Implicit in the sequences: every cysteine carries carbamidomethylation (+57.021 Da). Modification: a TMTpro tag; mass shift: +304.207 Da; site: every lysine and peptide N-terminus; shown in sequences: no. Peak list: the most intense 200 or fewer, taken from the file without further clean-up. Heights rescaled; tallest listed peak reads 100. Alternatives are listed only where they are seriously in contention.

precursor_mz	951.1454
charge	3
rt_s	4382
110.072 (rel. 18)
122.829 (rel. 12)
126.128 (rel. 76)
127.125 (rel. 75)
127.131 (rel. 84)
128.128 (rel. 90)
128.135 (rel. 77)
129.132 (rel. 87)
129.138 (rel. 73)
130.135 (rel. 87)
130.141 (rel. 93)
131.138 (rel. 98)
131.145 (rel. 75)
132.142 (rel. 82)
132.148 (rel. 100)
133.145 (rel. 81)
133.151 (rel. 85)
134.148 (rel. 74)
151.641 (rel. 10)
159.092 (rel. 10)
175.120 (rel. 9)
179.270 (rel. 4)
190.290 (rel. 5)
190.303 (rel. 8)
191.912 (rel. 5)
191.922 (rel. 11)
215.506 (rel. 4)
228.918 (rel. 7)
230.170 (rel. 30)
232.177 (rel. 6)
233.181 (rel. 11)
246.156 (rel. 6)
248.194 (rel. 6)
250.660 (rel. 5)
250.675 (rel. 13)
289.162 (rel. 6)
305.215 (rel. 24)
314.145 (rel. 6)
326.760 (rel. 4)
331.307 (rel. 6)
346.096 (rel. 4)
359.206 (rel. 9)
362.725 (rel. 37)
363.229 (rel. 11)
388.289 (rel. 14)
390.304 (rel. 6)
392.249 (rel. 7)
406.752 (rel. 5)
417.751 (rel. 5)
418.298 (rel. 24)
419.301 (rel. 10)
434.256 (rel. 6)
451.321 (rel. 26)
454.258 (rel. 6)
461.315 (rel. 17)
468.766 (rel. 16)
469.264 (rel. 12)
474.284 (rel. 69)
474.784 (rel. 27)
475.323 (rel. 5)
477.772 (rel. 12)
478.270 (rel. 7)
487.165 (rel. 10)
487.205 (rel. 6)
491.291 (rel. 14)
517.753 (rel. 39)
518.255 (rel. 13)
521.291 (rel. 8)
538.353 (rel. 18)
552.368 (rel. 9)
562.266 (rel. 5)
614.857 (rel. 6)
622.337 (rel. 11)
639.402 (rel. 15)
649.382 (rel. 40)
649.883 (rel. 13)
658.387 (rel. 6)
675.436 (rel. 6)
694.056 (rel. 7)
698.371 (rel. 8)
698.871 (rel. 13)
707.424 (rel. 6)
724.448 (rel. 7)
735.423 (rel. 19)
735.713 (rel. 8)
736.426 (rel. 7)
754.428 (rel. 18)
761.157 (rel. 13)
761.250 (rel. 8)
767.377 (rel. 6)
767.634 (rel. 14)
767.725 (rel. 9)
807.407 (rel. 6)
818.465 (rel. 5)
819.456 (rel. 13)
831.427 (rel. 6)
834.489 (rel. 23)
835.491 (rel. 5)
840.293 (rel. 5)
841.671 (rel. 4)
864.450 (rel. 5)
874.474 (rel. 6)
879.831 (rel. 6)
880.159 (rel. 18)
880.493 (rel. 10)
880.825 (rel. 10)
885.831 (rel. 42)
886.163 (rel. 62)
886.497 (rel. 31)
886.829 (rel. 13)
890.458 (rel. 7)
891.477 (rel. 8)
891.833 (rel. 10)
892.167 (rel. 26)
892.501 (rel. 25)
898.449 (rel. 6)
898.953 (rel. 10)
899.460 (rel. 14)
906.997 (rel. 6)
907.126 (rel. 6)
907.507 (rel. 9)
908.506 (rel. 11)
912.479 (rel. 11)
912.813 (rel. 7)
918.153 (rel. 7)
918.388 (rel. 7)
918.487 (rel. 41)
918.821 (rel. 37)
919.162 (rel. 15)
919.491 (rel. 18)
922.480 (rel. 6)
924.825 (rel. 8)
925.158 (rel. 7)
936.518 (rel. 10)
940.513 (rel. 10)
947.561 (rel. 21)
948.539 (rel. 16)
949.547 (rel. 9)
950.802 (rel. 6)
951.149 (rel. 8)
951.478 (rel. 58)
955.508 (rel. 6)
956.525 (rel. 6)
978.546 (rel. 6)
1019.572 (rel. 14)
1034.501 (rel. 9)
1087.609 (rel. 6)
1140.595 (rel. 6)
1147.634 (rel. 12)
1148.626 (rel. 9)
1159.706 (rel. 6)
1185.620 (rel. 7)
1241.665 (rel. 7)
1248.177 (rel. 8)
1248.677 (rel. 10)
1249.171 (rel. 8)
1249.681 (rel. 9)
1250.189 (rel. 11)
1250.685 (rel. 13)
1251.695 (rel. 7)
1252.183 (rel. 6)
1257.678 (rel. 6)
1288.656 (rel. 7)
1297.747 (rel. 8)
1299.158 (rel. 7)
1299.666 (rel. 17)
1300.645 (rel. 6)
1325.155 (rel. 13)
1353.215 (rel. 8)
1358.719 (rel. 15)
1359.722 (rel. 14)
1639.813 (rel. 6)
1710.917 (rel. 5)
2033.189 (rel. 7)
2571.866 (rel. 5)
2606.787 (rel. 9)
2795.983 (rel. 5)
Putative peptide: SETLVNAQQT[Phospho]PLGT[Phospho]PKENR (99%)
PTMs: phosphorylation on T10 and phosphorylation on T14 | Calculated monoisotopic mass: 2850.4175 Da | Explained intensity: 57% | Backbone bonds with an ion: 12 of 18 | Source protein: Paralemmin-1 (Palm, Q9Z0P4) | Protein's organism: Mus musculus | Stretches of unproven order: Q9-T10, P11-T14, P15-E17
Marked peaks: 126.128 [reporter ion], 127.125 [reporter ion], 127.131 [reporter ion], 128.128 [reporter ion], 128.135 [reporter ion], 129.132 [reporter ion], 129.138 [reporter ion], 130.135 [reporter ion], 130.141 [reporter ion], 131.138 [reporter ion], 131.145 [reporter ion], 132.142 [reporter ion], 132.148 [reporter ion], 133.145 [reporter ion], 133.151 [reporter ion], 134.148 [reporter ion], 175.120 [y1], 289.162 [y2], 305.215 [tag ion], 314.145 [int(NAQ)], 392.249 [b1], 474.284 [y5^2], 474.784 [y5^2 iso1], 521.291 [b2], 622.337 [b3], 649.382 [y9-H3PO4^2], 649.883 [y9-H3PO4^2 iso1], 698.371 [y9^2], 698.871 [y9^2 iso1], 707.424 [a4], 735.423 [b4], 736.426 [b4 iso1], 834.489 [b5], 835.491 [b5 iso1], 918.487 [p-H3PO4^3], 918.821 [p-H3PO4^3 iso1], 919.162 [p-H3PO4^3 iso2], 919.491 [p-H3PO4^3 iso3], 947.561 [y5], 948.539 [b6], 949.547 [b6 iso1], 951.149 [p^3], 1019.572 [b7], 1147.634 [b8], 1257.678 [b9-H2O], 1297.747 [y9-H3PO4], 1358.719 [b10-H3PO4], 1359.722 [b10-H3PO4 iso1]

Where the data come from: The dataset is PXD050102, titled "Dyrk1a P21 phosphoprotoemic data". Sampled organism(s): Mus musculus. Recorded for this sample: material: whole brain; time: postnatal day 21; extract: phosphopeptide immunoaffinity enrichment. Enzymatic digestion was performed using trypsin. Spectra were recorded on Orbitrap Fusion using HCD fragmentation.